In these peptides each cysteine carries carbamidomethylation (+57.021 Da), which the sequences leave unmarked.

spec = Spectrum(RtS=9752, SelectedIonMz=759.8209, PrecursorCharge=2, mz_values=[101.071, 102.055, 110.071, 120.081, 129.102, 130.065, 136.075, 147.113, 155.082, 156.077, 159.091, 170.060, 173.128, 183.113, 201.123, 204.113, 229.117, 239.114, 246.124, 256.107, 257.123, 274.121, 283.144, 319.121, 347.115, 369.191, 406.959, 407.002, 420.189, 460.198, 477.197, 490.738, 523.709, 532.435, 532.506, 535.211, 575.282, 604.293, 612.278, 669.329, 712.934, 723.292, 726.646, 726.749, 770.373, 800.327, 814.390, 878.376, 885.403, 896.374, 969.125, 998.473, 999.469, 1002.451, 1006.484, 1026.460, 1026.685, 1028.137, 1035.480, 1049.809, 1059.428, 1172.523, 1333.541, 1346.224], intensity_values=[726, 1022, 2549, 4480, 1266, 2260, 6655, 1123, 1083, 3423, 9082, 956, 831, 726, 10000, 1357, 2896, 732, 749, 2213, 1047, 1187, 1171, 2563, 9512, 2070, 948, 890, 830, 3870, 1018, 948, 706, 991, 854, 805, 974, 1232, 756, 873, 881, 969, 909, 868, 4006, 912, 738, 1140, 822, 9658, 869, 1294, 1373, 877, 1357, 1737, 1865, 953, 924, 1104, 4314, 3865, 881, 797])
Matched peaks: y1 +H at 156.077, y2 +T at 257.123, y3 +Y at 420.189, y4 +D at 535.211, y7 +PTY at 896.374, y8 +Y at 1059.428, y9 +I at 1172.523, b2 +WC at 347.115, b3 +I at 460.198, y2-H2O at 239.114, y7-H2O at 878.376, a2 at 319.121, int CI-CO at 246.124, int CI at 274.121, int PTYD at 477.197, immonium H at 110.071, immonium Y at 136.075, immonium W at 159.091
Interpretation: WCIYPTYDYTH - very strong
Modified residues: only the fixed ones; Chemical formula: C72H91N15O20S; Intensity explained: 48%; Organism: Homo sapiens

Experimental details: The sample analysed here came from Homo sapiens. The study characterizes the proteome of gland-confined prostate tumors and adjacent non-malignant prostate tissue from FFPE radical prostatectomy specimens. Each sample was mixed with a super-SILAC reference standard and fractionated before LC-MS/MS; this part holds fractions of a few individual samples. Peptides were fragmented with HCD.